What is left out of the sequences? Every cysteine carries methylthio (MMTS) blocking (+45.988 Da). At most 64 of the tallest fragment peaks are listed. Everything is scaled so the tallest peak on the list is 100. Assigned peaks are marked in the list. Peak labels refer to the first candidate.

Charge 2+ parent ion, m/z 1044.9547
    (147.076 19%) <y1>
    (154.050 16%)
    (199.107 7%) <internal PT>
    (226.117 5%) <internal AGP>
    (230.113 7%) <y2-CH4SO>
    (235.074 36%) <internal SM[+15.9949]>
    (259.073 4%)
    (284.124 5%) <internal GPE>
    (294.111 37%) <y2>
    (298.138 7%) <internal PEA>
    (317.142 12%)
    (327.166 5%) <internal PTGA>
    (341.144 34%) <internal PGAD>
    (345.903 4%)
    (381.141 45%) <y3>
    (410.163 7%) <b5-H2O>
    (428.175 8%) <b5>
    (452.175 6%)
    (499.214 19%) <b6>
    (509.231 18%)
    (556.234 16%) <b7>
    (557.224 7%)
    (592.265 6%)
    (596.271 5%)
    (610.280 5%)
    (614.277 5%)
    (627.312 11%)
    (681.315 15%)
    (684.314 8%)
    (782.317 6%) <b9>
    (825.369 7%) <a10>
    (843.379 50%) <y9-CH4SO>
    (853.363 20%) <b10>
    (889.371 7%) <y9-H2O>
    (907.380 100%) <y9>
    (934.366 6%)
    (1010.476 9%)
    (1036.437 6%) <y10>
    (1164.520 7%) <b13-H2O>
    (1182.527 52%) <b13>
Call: GDPTGAGPEASLEPGADSVSM[+15.9949]Q
Confidence: 0.90
Modified residues: oxidation on M21
Formula: C84H133N23O37S
Matched intensity: 79%
Cleavages seen: 10 of 21
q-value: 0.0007
Protein: RNA-binding protein 10 (RBM10, P98175)
Species: Homo sapiens

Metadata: The sample originates from Homo sapiens. Conditions of this sample: strain: HEK293T; material: cells (anti-FLAG immunoprecipitate); treatment: empty vector control; time: 48 h after transfection; extract: glycine eluate, trypsin digest. The enzyme used for digestion was trypsin. Peptides were fragmented with HCD and the spectra were recorded on Q Exactive.